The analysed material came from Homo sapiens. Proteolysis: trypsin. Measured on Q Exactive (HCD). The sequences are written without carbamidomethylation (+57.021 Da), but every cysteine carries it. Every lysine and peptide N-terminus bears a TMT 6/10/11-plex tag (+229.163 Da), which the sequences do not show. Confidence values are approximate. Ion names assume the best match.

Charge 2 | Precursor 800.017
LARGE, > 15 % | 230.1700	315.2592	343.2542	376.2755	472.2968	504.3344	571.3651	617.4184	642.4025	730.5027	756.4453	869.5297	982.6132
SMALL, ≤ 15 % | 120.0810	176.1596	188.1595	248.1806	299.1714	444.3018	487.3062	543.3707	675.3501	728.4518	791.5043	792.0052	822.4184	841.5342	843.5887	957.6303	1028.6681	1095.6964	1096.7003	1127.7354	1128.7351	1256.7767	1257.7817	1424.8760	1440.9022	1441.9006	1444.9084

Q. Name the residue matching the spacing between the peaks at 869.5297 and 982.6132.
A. The distance between the peaks is 113.0835, which fits the residue mass of leucine or isoleucine (L/I), 113.0841.

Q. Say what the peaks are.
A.
376.2755  y1
504.3344  y2
617.4184  y3
730.5027  y4
843.5887  y5
957.6303  y6
1028.6681  y7
1127.7354  y8
1256.7767  y9
343.2542  b1
472.2968  b2
571.3651  b3
642.4025  b4
756.4453  b5
869.5297  b6
982.6132  b7
1095.6964  b8
487.3062  y2-17
315.2592  a1
444.3018  a2
543.3707  a3
728.4518  a5
841.5342  a6
791.5043  prec-17^2
299.1714  internal-ANL
230.1700  whole tag
792.0052  prec-17^2 13C
1096.7003  b8 13C
1128.7351  y8 13C
1257.7817  y9 13C

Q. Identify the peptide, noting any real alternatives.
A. LEVANLLLQK, probability 99%

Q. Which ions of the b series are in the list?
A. b1, b2, b3, b4, b5, b6, b7 and b8.

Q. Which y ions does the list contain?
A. y1, y2, y3, y4, y5, y6, y7, y8 and y9.

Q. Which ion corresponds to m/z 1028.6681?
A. Peak at m/z 1028.6681, assigned y7: the last 7 residues (ANLLLQK), charge 1+.